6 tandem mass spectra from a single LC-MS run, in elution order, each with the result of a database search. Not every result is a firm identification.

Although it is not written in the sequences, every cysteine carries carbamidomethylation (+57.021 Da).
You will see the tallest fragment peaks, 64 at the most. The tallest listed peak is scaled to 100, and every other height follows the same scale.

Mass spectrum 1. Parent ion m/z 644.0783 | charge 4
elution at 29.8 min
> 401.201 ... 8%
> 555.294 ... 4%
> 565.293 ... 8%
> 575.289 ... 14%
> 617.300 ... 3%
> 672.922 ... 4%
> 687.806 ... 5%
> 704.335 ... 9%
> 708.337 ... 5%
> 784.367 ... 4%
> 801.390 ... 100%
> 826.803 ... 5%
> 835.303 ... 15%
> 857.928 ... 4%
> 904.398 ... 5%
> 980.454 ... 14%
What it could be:
  IIVACSSAGTMKPTQNLPEGQQSR [0.60]
  something else [0.40]
Annotated peaks: y7++ = 401.201 | y5+ = 575.289 | y6+ = 704.335 | y7-NH3+ = 784.367 | y7+ = 801.390 | y15++ = 857.928

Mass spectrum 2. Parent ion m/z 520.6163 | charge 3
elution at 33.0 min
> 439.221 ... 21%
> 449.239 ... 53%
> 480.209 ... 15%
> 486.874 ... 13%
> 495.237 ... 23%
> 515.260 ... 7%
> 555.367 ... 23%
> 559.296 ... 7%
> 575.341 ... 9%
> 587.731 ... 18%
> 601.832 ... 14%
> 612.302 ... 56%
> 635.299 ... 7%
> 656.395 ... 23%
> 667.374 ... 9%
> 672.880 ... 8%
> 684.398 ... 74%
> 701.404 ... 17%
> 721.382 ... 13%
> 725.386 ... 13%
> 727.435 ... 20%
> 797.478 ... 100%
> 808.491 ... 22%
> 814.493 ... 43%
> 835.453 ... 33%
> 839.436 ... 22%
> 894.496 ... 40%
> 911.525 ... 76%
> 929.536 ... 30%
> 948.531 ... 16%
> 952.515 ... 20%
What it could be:
  IM[+15.9949]PHLLNLYGSSAK [0.99]
Bond coverage: 7 of 13
Annotated peaks: y5+ = 449.239 | b4+ = 495.237 | y11++ = 601.832 | y6+ = 612.302 | y7+ = 725.386 | b7+ = 835.453 | y8+ = 839.436 | b8+ = 948.531 | y9+ = 952.515

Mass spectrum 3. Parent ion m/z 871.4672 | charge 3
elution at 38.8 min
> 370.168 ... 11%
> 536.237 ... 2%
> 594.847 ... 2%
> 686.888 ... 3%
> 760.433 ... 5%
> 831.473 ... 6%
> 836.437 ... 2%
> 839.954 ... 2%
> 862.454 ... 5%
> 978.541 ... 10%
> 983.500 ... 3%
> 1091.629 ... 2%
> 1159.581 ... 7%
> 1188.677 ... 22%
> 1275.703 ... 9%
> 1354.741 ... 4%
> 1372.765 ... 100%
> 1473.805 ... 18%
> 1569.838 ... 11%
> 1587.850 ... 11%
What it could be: none found

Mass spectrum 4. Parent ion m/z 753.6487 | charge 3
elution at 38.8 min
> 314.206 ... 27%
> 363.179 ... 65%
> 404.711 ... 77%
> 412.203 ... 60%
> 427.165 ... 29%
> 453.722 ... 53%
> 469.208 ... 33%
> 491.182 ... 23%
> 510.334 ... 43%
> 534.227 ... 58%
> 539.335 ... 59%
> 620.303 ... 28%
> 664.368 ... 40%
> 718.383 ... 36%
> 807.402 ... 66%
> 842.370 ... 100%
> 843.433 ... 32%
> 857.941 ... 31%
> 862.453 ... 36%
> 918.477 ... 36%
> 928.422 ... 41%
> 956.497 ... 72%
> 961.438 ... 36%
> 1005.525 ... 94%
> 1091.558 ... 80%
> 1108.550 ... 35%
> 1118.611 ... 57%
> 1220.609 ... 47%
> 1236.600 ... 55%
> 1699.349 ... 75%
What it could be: no confident match

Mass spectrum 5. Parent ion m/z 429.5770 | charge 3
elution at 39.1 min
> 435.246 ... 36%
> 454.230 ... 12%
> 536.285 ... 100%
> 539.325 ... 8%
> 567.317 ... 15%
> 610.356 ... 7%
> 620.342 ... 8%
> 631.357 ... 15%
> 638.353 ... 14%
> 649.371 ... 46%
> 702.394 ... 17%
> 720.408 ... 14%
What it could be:
  GPLGELALTYPR [0.90]
Bond coverage: 4 of 11
Annotated peaks: b5+ = 454.230 | y4+ = 536.285 | a6+ = 539.325 | b6+ = 567.317 | a7+ = 610.356 | b7-H2O+ = 620.342 | y5-H2O+ = 631.357 | b7+ = 638.353 | y5+ = 649.371 | y6-H2O+ = 702.394 | y6+ = 720.408

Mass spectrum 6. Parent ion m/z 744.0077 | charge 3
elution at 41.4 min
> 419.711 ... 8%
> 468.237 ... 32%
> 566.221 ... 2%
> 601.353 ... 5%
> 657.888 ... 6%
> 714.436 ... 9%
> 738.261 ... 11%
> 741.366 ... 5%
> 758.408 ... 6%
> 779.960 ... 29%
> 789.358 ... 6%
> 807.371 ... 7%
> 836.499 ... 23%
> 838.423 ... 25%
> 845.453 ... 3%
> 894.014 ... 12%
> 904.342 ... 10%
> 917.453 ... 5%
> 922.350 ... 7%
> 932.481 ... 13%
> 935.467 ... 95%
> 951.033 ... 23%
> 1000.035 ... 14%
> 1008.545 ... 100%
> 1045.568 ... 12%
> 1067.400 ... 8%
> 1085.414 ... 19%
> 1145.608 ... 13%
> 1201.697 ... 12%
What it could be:
  YDESAGDPSYPIPPGFQFDK [0.90]
Bond coverage: 7 of 19
Annotated peaks: y7++ = 419.711 | y8++ = 468.237 | b5+ = 566.221 | b7+ = 738.261 | y6+ = 741.366 | y7+ = 838.423 | b9-H2O+ = 904.342 | y8-H2O+ = 917.453 | b9+ = 922.350 | y8+ = 935.467 | b10-H2O+ = 1067.400 | b10+ = 1085.414 | y10+ = 1145.608

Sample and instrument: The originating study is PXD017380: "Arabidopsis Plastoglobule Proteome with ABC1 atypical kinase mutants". The sample originates from Arabidopsis thaliana. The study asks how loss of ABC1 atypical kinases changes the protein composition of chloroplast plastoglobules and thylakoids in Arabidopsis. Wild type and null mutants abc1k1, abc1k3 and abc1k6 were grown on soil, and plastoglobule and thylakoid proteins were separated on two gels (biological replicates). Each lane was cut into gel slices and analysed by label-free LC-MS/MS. Cleaved with trypsin. Spectra from Q Exactive.